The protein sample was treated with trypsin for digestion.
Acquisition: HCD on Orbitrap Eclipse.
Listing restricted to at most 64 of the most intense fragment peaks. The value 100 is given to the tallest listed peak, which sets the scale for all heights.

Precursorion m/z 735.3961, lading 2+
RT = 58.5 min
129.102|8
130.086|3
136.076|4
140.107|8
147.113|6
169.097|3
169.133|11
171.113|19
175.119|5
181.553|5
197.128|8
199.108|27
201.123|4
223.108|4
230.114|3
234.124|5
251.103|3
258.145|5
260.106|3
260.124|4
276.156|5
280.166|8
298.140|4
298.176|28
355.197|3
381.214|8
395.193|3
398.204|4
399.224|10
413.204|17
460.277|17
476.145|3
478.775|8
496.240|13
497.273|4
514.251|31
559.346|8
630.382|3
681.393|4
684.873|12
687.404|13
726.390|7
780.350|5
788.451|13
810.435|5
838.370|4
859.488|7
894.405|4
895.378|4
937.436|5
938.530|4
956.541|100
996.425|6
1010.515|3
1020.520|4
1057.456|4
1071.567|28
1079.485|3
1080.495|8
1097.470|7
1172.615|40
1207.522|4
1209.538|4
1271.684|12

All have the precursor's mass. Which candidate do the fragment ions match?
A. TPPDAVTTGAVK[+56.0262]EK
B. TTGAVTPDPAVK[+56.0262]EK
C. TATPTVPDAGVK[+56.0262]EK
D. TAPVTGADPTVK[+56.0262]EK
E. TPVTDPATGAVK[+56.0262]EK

E; TPVTDPATGAVK[+56.0262]EK.

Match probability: 0.90
Peak identities: 129.102 [y1-H2O], 130.086 [y1-NH3], 147.113 [y1], 169.097 [int. PA], 169.133 [int. PV-CO], 171.113 [a2], 197.128 [int. PV], 199.108 [b2], 201.123 [int. VT], 230.114 [int. ATG], 258.145 [y2-H2O], 276.156 [y2], 280.166 [b3-H2O], 298.176 [b3], 381.214 [b4-H2O], 398.204 [int. PATGA], 399.224 [b4], 413.204 [int. PVTD], 460.277 [y3], 478.775 [y9 2+], 496.240 [b5-H2O], 497.273 [int. PATGAV], 514.251 [b5], 559.346 [y4], 630.382 [y5], 684.873 [y13 2+], 687.404 [y6], 726.390 [precursor-H2O 2+], 788.451 [y7], 859.488 [y8], 938.530 [y9-H2O], 956.541 [y9], 1010.515 [b11], 1071.567 [y10], 1172.615 [y11], 1271.684 [y12]